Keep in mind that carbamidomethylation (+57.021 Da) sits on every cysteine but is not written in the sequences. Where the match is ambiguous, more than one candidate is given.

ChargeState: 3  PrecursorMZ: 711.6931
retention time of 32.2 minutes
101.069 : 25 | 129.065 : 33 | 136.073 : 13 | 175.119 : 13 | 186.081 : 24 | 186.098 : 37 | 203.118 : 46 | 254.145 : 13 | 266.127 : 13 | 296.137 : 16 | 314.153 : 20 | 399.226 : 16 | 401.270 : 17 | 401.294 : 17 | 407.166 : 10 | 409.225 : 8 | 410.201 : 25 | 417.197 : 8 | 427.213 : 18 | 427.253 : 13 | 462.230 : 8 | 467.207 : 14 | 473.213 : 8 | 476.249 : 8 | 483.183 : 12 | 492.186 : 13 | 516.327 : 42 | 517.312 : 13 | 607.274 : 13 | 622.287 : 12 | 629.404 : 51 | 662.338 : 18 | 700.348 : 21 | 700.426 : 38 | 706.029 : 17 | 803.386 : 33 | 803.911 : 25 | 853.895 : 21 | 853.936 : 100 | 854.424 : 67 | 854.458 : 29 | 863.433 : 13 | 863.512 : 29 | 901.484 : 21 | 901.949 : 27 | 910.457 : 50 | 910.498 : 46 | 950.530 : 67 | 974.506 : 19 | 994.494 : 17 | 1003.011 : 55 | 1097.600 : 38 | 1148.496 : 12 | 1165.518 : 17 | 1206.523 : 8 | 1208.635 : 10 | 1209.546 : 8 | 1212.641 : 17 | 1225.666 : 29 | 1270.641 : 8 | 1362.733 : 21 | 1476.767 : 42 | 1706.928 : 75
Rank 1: GAGQLTENHQFSYALDLLR - 99%
Elemental formula: C94H145N27O30
Precursor mass error: -3.6 ppm
Matched intensity: 52%
Backbone bonds with an ion: 14 of 18
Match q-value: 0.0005
Neutral mass: 2132.057 Da
Ions assigned:
101.069: a2
129.065: b2
175.119: y1
266.127: int HQ
296.137: b4-H2O
314.153: b4
401.294: y3
409.225: b5-H2O
410.201: b5-NH3
629.404: y5
700.426: y6
706.029: p-NH3+++
853.936: y14++
863.512: y7
901.484: y15-H2O++
901.949: y15-NH3++
910.457: y15++
950.530: y8
974.506: y16++
994.494: y17-NH3++
1003.011: y17++
1097.600: y9
1165.518: b11-H2O
1208.635: y10-NH3
1225.666: y10
1362.733: y11
1476.767: y12

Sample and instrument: organism=Opisthorchis viverrini. The study characterises the proteome of the larger extracellular vesicles (microvesicles pelleting at 15,000 g) released by the liver fluke Opisthorchis viverrini. Vesicles were split into surface-exposed peptides, luminal cargo and membrane-associated proteins, and each fraction was analysed by LC-MS/MS. 15k EVs trypsin-shaved for surface peptides; sonicated to release cargo; pellet solubilised in Triton X-100/SDS for membrane proteins; SDS-PAGE in-gel digestion; Zip-Tip desalting; nanoLC C18 3-40% acetonitrile gradient; TripleTOF 6600 positive-mode IDA. The peptides result from digestion with trypsin. MS/MS acquired on TripleTOF 6600.